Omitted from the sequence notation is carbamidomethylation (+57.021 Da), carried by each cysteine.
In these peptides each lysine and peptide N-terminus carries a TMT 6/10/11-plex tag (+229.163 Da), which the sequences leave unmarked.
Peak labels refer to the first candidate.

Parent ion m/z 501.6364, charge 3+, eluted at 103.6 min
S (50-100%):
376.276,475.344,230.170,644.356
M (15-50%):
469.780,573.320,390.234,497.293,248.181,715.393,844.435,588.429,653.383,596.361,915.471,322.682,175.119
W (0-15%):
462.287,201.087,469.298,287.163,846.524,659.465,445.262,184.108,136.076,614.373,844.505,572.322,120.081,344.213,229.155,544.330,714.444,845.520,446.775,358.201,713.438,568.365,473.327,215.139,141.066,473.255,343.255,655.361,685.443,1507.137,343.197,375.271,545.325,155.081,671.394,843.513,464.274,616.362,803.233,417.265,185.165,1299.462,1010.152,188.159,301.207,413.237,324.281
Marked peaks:
m/z 201.09: int AE
m/z 230.17: whole tag
m/z 344.21: b(1)
m/z 376.28: y(1)
m/z 413.24: int EALV
m/z 417.27: a(2)
m/z 445.26: b(2)
m/z 475.34: y(2)
m/z 545.33: a(3)
m/z 573.32: b(3)
m/z 588.43: y(3)
m/z 616.36: a(4)
m/z 644.36: b(4)
m/z 659.47: y(4)
m/z 715.39: b(5)
m/z 844.44: b(6)
m/z 915.47: b(7)
Candidate peptides:
  NTQAAEALVK | confident
PTMs: only the fixed ones
Backbone bonds with an ion: 9 of 9
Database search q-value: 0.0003
Source protein: Dystonin (DST, Q03001)
Position in protein: 1180-1189
Taxon: Homo sapiens
Residues whose order the peaks leave open: none

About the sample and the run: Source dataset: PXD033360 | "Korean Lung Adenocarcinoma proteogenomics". The sample material stems from Homo sapiens. Sample details: material: lung tissue; clinical group: never-smoker lung adenocarcinoma without EGFR or ALK alteration; extract: tryptic peptides, high-pH reversed-phase fraction, global proteome; fraction: 12. Enzymatic digestion was performed using trypsin. Tandem mass spectra were obtained on Q Exactive by means of HCD fragmentation.